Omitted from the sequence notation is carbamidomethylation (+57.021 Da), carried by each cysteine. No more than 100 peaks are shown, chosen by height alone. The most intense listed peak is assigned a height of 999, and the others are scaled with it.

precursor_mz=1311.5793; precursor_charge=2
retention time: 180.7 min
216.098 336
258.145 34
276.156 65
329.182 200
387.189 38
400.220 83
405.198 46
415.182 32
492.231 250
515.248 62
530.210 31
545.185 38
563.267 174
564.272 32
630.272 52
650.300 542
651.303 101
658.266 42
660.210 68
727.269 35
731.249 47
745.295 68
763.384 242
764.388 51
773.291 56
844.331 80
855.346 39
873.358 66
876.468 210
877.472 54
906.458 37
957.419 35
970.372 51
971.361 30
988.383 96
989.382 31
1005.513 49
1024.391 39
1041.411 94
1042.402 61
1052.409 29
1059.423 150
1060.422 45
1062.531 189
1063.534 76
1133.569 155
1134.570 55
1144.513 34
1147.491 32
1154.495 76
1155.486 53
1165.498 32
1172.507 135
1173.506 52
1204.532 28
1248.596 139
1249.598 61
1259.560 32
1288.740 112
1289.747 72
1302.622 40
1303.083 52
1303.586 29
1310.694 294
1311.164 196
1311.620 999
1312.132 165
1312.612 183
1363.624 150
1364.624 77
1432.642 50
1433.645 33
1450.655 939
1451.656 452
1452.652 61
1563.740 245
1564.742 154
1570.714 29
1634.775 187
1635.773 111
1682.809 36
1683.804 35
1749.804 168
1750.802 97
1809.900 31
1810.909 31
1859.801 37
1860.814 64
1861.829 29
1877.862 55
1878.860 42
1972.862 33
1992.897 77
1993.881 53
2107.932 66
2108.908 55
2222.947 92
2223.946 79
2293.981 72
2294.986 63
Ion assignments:
y2 +EK	276.156
y3 +E	405.198
y4 +S	492.231
y5 +A	563.267
y6 +S	650.300
y7 +L	763.384
y8 +L	876.468
y9 +E	1005.513
y10 +G	1062.531
y11 +A	1133.569
y12 +D	1248.596
y13 +D	1363.624
y14 +S	1450.655
y15 +I	1563.740
y16 +A	1634.775
y17 +D	1749.804
y18 +Q	1877.862
y19 +D	1992.897
y20 +D	2107.932
y21 +D	2222.947
y22 +A	2293.981
y22 2+	1147.491
b2 +SQ	216.098
b3 +I	329.182
b4 +A	400.220
b5 +D	515.248
b6 +D	630.272
b7 +D	745.295
b8 +Q	873.358
b9 +D	988.383
b10 +A	1059.423
b11 +I	1172.507
b19	1972.862
y2-H2O	258.145
y3-H2O	387.189
y14-H2O	1432.642
b8-H2O	855.346
b9-H2O	970.372
b9-NH3	971.361
b10-H2O	1041.411
b11-H2O	1154.495
a11	1144.513
int(IADD)	415.182
y5 13C	564.272
y6 13C	651.303
y7 13C	764.388
y8 13C	877.472
b9 13C	989.382
b10 13C	1060.422
y10 13C	1063.534
y11 13C	1134.570
b11 13C	1173.506
y12 13C	1249.598
y13 13C	1364.624
y14-H2O 13C	1433.645
y14 13C	1451.656
y14 13C2	1452.652
y15 13C	1564.742
y16 13C	1635.773
y17 13C	1750.802
y18 13C	1878.860
y21 13C	2223.946
y22 13C	2294.986
Leading candidate: SQIADDDQDAISDDAGELLSASEEK
Confidence: 0.99
Alternatives: none
Modifications: none; Elemental formula: C105H168N28O50; Calculated monoisotopic mass: 2621.1464 Da; Error: -0.9 ppm; Bonds covered: 22 of 24; Residues whose order the peaks leave open: S1-Q2, E24-K25

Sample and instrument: Proteins were proteolysed with trypsin. Fragmentation by HCD; spectra measured on Q Exactive.